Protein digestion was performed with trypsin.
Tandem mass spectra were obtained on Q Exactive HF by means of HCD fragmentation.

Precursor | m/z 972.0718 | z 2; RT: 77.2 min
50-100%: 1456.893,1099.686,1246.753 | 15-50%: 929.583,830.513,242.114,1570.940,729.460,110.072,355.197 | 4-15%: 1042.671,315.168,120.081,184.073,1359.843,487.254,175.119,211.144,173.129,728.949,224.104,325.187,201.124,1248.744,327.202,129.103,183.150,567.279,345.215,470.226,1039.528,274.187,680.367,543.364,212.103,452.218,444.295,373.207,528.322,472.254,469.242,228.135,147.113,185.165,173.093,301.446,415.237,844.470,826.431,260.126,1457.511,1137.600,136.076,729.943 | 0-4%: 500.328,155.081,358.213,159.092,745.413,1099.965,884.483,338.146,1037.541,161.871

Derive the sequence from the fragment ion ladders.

The precursor ion at m/z 972.0718 carries charge 2+, so its neutral mass is 1942.129 Da.

y ladder, read from the C-terminal end, beginning with water plus a proton (19.018):
y1 175.119: +156.101 = R
y2 274.187: +99.068 = V
y4 444.295: +170.108 = a gap that fits A + V, or G + L/I (order open)
y5 543.364: +99.069 = V
y? 729.460: +186.096 = a gap that fits W, or S + V (order open)
y? 830.513: +101.053 = T
y? 929.583: +99.070 = V
y? 1042.671: +113.088 = L/I
y? 1099.686: +57.015 = G
y? 1246.753: +147.067 = F
y? 1359.843: +113.090 = L/I
y? 1456.893: +97.050 = P
y? 1570.940: +114.047 = N
Subtracting the last y ion from MH+: 372.20 = an open gap

b series read N-terminus first; origin at a proton (1.007):
b2 173.093: +172.086 = a gap that fits A + T (order open)
b3 260.126: +87.033 = S
b4 373.207: +113.081 = L/I
b5 487.254: +114.047 = N
b? 844.470: +357.216 = an open gap

Reading, N- to C-terminus: {172.086}SLNPLFGLVT{186.096}V{170.108}VR (unresolved stretches are given as masses). L stands for leucine or isoleucine, which have the same mass.

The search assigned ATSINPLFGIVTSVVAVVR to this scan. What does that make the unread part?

172.086 Da is AT, whose residues add up to 172.085.
186.096 Da is SV, whose residues add up to 186.100.
170.108 Da is AV, whose residues add up to 170.106.
Whole peptide: calculated 1942.125 Da, measured 1942.129.

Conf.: very high
Peak assignments: {"120.081": "immonium F", "155.081": "b2-18", "173.093": "b2", "173.129": "internal-SI-28", "175.119": "y1", "183.150": "internal-PL-28", "201.124": "internal-SI", "211.144": "internal-PL", "212.103": "internal-NP", "228.135": "internal-IN", "242.114": "b3-18", "260.126": "b3", "274.187": "y2", "315.168": "internal-SIN", "325.187": "internal-INP", "345.215": "a4", "355.197": "b4-18", "358.213": "internal-PLF", "373.207": "b4", "415.237": "internal-PLFG", "444.295": "y4", "469.242": "b5-18", "470.226": "b5-17", "472.254": "internal-NPLF", "487.254": "b5", "528.322": "internal-PLFGI", "543.364": "y5", "567.279": "b6-17", "680.367": "b7-17", "728.949": "y14^2", "729.460": "y7", "830.513": "y8", "844.470": "b8", "929.583": "y9", "1042.671": "y10", "1099.686": "y11", "1246.753": "y12", "1359.843": "y13", "1456.893": "y14", "1570.940": "y15"}